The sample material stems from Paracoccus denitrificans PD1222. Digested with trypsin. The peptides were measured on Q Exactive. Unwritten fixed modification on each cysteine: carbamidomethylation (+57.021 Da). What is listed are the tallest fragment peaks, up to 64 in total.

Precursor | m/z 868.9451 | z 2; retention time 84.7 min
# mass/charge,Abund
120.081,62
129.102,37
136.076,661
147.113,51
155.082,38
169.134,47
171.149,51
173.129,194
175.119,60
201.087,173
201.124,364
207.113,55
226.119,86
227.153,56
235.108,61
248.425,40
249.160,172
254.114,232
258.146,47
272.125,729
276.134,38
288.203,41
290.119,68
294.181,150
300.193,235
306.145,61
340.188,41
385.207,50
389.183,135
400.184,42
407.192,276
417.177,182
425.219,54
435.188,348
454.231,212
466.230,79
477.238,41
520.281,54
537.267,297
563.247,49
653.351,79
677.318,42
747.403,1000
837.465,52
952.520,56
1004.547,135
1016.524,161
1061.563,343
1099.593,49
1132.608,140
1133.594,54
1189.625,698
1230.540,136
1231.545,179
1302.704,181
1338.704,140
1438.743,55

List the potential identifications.
EAAYIGAGGSIPIAGDFK, 0.99

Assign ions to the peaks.
y1 at 147.11 | y2 at 294.18 | y4 at 466.23 | y5 at 537.27 | y7 at 747.40 | y10 at 1004.55 | y11 at 1061.56 | y12 at 1132.61 | y13 at 1189.63 | y14 at 1302.70 | b2 at 201.09 | b3 at 272.13 | b4 at 435.19 | y1-H2O at 129.10 | b3-H2O at 254.11 | b4-H2O at 417.18 | a4 at 407.19 | internal SI-CO at 173.13 | internal SI at 201.12 | internal AY-CO at 207.11 | internal AY at 235.11 | internal GSI at 258.15 | internal AAY at 306.15 | internal PIAGD at 454.23 | immonium F at 120.08 | immonium Y at 136.08

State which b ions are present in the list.
b2, b3 and b4.

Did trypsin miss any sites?
Count: 0.

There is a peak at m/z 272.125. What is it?
mz=272.125; ion=b3; description=the first 3 residues (EAA), charge 1+